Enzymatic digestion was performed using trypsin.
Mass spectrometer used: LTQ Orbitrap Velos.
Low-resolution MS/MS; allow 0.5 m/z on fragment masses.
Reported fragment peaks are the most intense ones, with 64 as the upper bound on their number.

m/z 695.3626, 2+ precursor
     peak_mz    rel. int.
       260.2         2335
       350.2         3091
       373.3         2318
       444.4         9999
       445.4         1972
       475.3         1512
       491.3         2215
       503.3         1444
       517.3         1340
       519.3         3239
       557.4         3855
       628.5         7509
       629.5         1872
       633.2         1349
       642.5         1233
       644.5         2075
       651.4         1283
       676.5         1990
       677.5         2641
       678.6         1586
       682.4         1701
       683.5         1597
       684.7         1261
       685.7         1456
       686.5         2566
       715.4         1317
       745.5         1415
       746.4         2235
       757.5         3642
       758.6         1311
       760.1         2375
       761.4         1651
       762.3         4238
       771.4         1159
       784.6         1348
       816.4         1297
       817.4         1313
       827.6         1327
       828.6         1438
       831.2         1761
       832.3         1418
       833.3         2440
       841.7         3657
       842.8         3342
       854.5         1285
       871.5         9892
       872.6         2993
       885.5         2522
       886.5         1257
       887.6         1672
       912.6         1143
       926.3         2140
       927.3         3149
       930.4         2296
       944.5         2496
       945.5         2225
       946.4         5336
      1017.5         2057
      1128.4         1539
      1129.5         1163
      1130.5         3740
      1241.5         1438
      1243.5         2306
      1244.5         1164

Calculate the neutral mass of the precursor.
First m/z − 1.00728, then × 2: 1388.711 Da.

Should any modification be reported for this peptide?
Yes - cyclisation to pyroglutamate on the N-terminus.

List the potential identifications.
(-17.03)-QYDINEAISLLK [99%]

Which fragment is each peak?
260.2 y2, 373.3 y3, 444.4 y8²⁺, 475.3 a4, 503.3 b4, 644.5 y6, 686.5 precursor-H2O²⁺, 746.4 b6, 817.4 b7, 887.6 y8, 930.4 b8, 1017.5 b9, 1130.5 b10, 1243.5 b11, 1244.5 b11 M+1